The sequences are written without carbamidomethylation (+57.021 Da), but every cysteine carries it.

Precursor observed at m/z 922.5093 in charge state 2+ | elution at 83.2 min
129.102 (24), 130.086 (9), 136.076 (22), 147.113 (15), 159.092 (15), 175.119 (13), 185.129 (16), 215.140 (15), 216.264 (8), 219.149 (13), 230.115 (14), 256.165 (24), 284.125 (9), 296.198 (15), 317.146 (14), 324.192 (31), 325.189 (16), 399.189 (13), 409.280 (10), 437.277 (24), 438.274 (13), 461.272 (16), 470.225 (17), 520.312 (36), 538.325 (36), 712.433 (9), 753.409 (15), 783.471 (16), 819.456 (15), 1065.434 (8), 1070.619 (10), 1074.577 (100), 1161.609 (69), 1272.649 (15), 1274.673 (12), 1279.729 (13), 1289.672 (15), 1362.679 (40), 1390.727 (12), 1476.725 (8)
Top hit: QLVLTQSPSASASLGASVK (0.90)
Theoretical neutral mass: 1843.0051 Da
Explained intensity: 55%
Backbone bonds with an ion: 7 of 18
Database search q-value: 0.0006
Observed mass: 1843.004 Da
Termini: one end was not made by the enzyme
Order taken from the database: Q1-L4, P8-A10, S11-L14, G15-V18
Fragment matches: 129.102: y1-H2O+, 130.086: y1-NH3+, 147.113: y1+, 215.140: internal-LT, 230.115: internal-TQ, 317.146: internal-TQS, 324.192: b3-NH3+, 437.277: b4-NH3+, 461.272: y5+, 538.325: b5-NH3+, 753.409: b7-NH3+, 819.456: y9+, 1074.577: y12+, 1161.609: y13+, 1272.649: y14-NH3+, 1289.672: y14+, 1390.727: y15+

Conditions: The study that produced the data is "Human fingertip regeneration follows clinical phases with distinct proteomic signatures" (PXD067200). Source organism: Homo sapiens. Conditions of this sample: material: wound fluid; clinical group: fingertip amputation wound; treatment: silicone finger cap. Proteins were cut into peptides with trypsin. The instrument in this experiment was Q Exactive HF.